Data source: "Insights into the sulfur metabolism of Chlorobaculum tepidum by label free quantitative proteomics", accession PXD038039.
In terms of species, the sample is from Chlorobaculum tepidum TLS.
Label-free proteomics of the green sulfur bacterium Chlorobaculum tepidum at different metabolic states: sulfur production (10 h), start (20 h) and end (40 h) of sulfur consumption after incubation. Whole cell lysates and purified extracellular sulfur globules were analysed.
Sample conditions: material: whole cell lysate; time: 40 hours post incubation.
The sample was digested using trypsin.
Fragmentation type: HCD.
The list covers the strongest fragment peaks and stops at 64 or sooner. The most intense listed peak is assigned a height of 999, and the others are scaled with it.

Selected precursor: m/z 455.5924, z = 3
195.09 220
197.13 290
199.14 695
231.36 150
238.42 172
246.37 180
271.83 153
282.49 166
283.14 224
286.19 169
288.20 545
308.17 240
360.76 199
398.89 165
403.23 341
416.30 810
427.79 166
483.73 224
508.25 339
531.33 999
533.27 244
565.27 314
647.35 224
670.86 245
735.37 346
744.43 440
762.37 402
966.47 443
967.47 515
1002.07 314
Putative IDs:
1. LGHAELGGVDLRK (firm)
Molecular formula: C59H101N19O18
Monoisotopic mass: 1363.7572 Da
Precursor error: -1.3 ppm
Explained intensity: 35%
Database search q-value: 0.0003
Species: Chlorobaculum tepidum
Measured neutral mass: 1363.755 Da
Order not shown by the fragments: L1-G2, A4-E5, L11-K13
Fragment annotation: 286.19 = y2-NH3, 308.17 = b3, 398.89 = y11+++, 416.30 = y3, 508.25 = b5, 531.33 = y4, 735.37 = b8, 744.43 = y7